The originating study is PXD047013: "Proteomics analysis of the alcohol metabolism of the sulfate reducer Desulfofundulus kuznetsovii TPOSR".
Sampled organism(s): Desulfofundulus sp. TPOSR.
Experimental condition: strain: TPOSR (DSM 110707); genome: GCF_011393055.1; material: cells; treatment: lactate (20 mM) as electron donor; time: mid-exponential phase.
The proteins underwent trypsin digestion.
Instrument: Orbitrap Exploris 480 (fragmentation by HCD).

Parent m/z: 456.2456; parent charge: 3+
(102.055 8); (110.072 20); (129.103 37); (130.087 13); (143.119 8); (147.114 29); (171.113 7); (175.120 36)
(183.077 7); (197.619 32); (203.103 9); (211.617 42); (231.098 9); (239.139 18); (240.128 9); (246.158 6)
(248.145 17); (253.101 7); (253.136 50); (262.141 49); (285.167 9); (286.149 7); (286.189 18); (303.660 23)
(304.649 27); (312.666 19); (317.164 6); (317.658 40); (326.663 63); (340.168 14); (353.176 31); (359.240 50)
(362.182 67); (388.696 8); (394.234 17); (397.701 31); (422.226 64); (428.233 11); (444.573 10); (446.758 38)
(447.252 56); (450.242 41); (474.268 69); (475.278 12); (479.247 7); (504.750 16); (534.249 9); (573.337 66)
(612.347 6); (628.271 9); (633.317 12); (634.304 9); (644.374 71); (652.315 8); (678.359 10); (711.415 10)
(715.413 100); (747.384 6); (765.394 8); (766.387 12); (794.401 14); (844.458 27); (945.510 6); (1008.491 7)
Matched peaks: 102.055 [imm. E], 110.072 [imm. H], 143.119 [int(AV-CO)], 171.113 [int(AV)], 175.120 [y1], 203.103 [b4-NH3++], 211.617 [b4++], 231.098 [int(TE)], 246.158 [y2], 253.136 [b5-H2O++], 262.141 [b5++], 285.167 [b3], 317.658 [b6-H2O++], 326.663 [b6++], 353.176 [b7-H2O++], 359.240 [y3], 362.182 [b7++], 388.696 [b8-H2O++], 394.234 [a4], 397.701 [b8++], 422.226 [b4], 450.242 [prec-H2O+++], 474.268 [y4], 504.750 [b10++], 573.337 [y5], 634.304 [b6-H2O], 644.374 [y6], 652.315 [b6], 715.413 [y7], 794.401 [b8], 844.458 [y8], 945.510 [y9], 1008.491 [b10]
Top candidate: RAGHTEAAVDLAR
Certainty: very high
PTMs: none
Formula: C56H95N21O19
Calculated mass: 1365.7113 Da
Share of listed intensity explained: 68%
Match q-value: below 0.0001
Order not shown by the fragments: R1-G3